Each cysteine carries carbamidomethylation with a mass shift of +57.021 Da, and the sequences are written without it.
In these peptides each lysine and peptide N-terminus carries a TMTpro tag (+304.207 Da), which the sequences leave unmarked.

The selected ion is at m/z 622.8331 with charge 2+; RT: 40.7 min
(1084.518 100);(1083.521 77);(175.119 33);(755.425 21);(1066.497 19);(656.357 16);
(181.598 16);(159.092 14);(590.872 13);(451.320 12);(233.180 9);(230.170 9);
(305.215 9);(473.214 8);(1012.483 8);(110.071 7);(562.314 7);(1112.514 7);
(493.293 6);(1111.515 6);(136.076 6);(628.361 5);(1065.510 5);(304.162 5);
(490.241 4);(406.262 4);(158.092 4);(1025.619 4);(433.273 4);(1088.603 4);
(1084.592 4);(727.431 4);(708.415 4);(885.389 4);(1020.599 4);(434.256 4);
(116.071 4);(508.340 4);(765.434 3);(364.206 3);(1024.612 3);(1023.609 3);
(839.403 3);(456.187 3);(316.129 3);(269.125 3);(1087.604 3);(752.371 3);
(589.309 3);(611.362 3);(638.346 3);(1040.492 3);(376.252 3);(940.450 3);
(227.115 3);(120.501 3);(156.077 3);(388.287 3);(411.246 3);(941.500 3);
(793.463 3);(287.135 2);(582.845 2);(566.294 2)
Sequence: TSYVWER (confidence 0.99)
Modified residues: only the fixed ones | Elemental formula: C51[13C]7H86N12[15N]2O16 | Monoisotopic mass: 1243.6522 Da | Mass error: -0.4 ppm | Protein match: 3-hydroxyanthranilate 3,4-dioxygenase (Haao, Q78JT3) | Protein positions: 260-266 | Protein's organism: Mus musculus | Precursor neutral mass: 1243.652 Da | Specificity: one end was not made by the enzyme | Stretches of unproven order: none
Explained peaks:
175.12  y1
304.16  y2
490.24  y3
589.31  y4
752.37  y5
839.40  y6
406.26  b1
493.29  b2
656.36  b3
755.43  b4
941.50  b5
158.09  y1-NH3
287.14  y2-NH3
473.21  y3-NH3
638.35  b3-H2O
628.36  a3
727.43  a4
136.08  immonium Y
159.09  immonium W
305.22  whole tag

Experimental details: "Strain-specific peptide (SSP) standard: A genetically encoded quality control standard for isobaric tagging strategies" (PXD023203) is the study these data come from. organism=Mus musculus. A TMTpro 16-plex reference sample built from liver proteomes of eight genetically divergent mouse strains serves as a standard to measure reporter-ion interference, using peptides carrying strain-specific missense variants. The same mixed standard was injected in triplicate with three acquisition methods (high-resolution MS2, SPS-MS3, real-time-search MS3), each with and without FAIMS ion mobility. Recorded for this sample: material: liver; mixed channels: liver from 8 mouse strains (129S1/SvImJ, A/J, C57BL/6J, CAST/EiJ, NOD/ShiLtJ, NZO/HlLtJ, PWK/PhJ, WSB/EiJ). The digest was prepared with trypsin. MS2 spectra: HCD, acquired on Orbitrap Eclipse.